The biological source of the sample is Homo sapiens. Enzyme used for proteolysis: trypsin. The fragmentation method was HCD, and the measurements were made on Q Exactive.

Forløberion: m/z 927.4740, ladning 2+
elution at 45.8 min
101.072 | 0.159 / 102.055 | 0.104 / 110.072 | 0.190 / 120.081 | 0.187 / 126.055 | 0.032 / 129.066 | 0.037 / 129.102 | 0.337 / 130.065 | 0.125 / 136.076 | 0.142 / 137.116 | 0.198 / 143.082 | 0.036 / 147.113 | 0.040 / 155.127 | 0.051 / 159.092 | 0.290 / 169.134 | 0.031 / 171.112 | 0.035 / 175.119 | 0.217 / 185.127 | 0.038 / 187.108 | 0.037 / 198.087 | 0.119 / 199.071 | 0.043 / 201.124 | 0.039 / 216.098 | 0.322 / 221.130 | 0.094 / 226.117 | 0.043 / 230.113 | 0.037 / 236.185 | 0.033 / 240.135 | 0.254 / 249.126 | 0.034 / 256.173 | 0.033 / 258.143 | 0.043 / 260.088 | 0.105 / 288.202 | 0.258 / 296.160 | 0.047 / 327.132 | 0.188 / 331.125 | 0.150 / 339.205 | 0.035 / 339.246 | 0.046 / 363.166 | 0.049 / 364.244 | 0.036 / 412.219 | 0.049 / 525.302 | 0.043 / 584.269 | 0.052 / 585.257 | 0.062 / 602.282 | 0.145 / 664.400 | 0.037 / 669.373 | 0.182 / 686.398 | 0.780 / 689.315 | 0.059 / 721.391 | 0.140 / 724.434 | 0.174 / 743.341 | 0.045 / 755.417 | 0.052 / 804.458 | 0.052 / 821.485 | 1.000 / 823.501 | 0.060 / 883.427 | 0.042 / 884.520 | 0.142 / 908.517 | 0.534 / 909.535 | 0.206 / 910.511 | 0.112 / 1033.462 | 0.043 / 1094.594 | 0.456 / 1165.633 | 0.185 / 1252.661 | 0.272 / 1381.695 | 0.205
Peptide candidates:
1. NTEKESAWSPPPIEIR (prob. 0.99)
Mods: none; Chemical formula: C82H128N22O27; Explained intensity: 54%; Protein's organism: Homo sapiens; Observed mass: 1852.933 Da; Residues whose order the peaks leave open: N1-T2, P11-E14
Marked peaks:
| m/z | ion |
|---|---|
| 175.12 | y1 |
| 288.20 | y2 |
| 724.43 | y6 |
| 821.49 | y7 |
| 908.52 | y8 |
| 1094.59 | y9 |
| 1165.63 | y10 |
| 1252.66 | y11 |
| 1381.70 | y12 |
| 755.42 | y13^2 |
| 216.10 | b2 |
| 602.28 | b5 |
| 689.32 | b6 |
| 1033.46 | b9 |
| 804.46 | y7-17 |
| 198.09 | b2-18 |
| 199.07 | b2-17 |
| 327.13 | b3-18 |
| 584.27 | b5-18 |
| 585.26 | b5-17 |
| 240.14 | internal EK-18 |
| 258.14 | internal EK |
| 102.06 | immonium E |
| 159.09 | immonium W |